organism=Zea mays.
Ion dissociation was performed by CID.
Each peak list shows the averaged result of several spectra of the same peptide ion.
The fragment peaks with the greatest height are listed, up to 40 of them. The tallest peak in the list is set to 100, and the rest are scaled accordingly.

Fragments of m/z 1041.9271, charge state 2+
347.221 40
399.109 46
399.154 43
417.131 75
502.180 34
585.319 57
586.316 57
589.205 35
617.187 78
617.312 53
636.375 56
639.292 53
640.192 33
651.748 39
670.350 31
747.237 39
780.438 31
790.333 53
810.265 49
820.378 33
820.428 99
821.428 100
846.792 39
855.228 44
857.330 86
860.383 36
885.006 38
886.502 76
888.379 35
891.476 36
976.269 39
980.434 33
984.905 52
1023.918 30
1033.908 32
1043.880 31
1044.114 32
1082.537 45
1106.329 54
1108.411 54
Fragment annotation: 347.221 y3 | 820.428 y8 | 891.476 y9 | 417.131 b4 | 617.187 b6 | 976.269 b9 | 399.109 b4-H2O | 589.205 a6 | 821.428 y8 iso1
Match: DDGEAEEDDESAGESSISLK 0.90
PTMs: none
Intensity explained: 29%
Cleavages seen: 6 of 19
Order taken from the database: D1-E4, A5-E6, E7-D9, E10-S11, G13-I17, S18-K20